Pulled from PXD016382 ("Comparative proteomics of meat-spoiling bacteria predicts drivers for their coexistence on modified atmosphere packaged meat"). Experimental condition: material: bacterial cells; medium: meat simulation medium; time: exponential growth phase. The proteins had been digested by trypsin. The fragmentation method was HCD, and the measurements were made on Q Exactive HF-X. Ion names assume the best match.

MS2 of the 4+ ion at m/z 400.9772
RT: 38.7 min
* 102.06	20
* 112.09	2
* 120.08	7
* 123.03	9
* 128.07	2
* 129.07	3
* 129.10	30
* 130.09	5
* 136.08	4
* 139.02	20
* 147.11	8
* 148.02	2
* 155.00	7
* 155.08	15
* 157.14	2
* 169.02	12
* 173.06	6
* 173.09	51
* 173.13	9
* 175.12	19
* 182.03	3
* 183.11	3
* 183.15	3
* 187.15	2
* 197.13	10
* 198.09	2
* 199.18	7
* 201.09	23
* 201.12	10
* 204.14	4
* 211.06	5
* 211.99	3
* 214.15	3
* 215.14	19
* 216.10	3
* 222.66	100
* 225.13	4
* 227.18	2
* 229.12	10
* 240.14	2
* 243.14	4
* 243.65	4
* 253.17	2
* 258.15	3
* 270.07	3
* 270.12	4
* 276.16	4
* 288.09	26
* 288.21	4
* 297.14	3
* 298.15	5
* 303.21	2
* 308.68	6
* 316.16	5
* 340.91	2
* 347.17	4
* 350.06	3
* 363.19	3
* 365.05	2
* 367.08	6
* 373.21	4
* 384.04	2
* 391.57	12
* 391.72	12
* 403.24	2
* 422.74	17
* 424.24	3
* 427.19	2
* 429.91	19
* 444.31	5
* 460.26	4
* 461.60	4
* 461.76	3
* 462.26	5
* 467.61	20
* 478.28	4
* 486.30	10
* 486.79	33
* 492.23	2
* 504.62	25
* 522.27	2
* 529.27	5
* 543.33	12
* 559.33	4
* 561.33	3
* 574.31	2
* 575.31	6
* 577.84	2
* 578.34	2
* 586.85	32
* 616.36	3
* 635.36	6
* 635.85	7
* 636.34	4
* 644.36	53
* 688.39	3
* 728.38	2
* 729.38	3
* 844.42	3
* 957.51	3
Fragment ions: 175.12 -> y1 +R; 444.31 -> y3 +LR; 222.66 -> y3^2; 616.36 -> y5 +GD; 308.68 -> y5^2; 373.21 -> y6^2 +E; 422.74 -> y7^2 +V; 486.79 -> y8^2 +K; 543.33 -> y9^2 +L; 586.85 -> y10^2 +S; 391.57 -> y10^3; 644.36 -> y11^2 +D; 429.91 -> y11^3; 467.61 -> y12^3 +I; 201.09 -> b2 +AE; 214.15 -> y3-NH3^2; 728.38 -> y6-NH3; 478.28 -> y8-NH3^2; 577.84 -> y10-H2O^2; 578.34 -> y10-NH3^2; 635.36 -> y11-H2O^2; 635.85 -> y11-NH3^2; 173.09 -> a2; 173.06 -> int. GD; 173.13 -> int. SL-CO; 183.11 -> int. SL-H2O; 201.12 -> int. SL; 215.14 -> int. EI-CO; 225.13 -> int. EI-H2O; 229.12 -> int. ID; 243.14 -> int. EI; 316.16 -> int. IDS; 102.06 -> immonium E; 112.09 -> immonium R-NH3
Candidate: AEIDSLKVEGDLRR
Probability: 50%
Other contenders: AEIDSIKVEGDLRR 50%
Precursor neutral mass: 1599.880 Da